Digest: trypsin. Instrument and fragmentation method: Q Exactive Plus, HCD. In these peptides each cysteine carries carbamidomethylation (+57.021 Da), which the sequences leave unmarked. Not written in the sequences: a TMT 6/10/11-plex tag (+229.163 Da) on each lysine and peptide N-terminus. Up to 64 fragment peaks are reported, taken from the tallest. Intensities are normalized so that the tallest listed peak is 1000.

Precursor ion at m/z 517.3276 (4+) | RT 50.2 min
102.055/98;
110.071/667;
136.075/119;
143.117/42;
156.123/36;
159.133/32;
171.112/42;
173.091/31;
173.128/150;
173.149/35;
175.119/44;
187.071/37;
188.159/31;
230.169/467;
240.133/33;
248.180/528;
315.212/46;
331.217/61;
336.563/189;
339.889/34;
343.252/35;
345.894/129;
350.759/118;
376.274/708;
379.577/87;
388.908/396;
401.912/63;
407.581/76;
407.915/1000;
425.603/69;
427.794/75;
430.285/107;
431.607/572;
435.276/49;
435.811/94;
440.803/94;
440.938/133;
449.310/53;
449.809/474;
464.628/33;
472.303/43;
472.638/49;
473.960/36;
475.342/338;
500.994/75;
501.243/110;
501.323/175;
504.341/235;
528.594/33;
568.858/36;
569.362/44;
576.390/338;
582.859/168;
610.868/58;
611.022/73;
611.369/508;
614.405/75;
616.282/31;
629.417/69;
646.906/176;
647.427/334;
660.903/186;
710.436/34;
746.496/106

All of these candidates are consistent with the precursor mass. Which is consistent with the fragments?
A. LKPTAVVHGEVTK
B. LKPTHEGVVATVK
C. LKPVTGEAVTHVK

LKPTHEGVVATVK (B).

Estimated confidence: high
Ions assigned: y_1 (376.274), y_2 (475.342), y_3 (576.390), y_4 (647.427), y_5 (746.496), b_1 (343.252), b_2^2+ (350.759), b_4^2+ (449.809), b_5^3+ (345.894), b_6^2+ (582.859), b_6^3+ (388.908), b_7^2+ (611.369), b_7^3+ (407.915), b_8^2+ (660.903), b_8^3+ (440.938), b_9^2+ (710.436), b_9^3+ (473.960), y_4-H2O (629.417), y_4-H2O^2+ (315.212), b_4-H2O^2+ (440.803), VA-CO internal (143.117), VA internal (171.112), AT internal (173.091), EG internal (187.071), E immonium (102.055), H immonium (110.071), tag ion (230.169)